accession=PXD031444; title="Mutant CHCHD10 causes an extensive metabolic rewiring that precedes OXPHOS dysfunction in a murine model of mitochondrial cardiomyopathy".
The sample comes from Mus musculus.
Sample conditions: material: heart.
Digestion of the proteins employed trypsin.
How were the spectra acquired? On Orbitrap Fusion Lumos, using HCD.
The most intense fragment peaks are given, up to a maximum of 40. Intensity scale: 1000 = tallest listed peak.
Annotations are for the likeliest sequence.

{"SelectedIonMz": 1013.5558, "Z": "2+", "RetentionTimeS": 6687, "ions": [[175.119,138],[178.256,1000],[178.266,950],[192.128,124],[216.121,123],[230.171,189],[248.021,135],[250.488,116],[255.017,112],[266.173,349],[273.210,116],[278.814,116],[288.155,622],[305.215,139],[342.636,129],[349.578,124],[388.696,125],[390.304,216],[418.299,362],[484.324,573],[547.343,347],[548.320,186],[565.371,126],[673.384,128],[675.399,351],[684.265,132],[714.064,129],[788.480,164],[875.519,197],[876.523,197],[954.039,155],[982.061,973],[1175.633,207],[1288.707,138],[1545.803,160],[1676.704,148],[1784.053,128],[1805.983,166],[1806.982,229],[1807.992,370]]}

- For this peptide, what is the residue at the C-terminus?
  R = arginine.

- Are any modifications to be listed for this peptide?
  Modified: yes (a TMTpro tag on the N-terminus and oxidation on M13).

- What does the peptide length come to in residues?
  14 amino acid residues.

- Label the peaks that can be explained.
  175.119 [y1+] | 548.320 [y4+] | 418.299 [b1+] | 547.343 [b2+] | 675.399 [b3+] | 788.480 [b4+] | 875.519 [b5+] | 484.324 [y4-CH4SO+] | 390.304 [a1+] | 305.215 [whole tag] | 876.523 [b5+ M+1]

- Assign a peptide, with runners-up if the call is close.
  [+304.2071]-LEQISPFPFDLIM[+15.9949]R
Confidence in the match: 0.99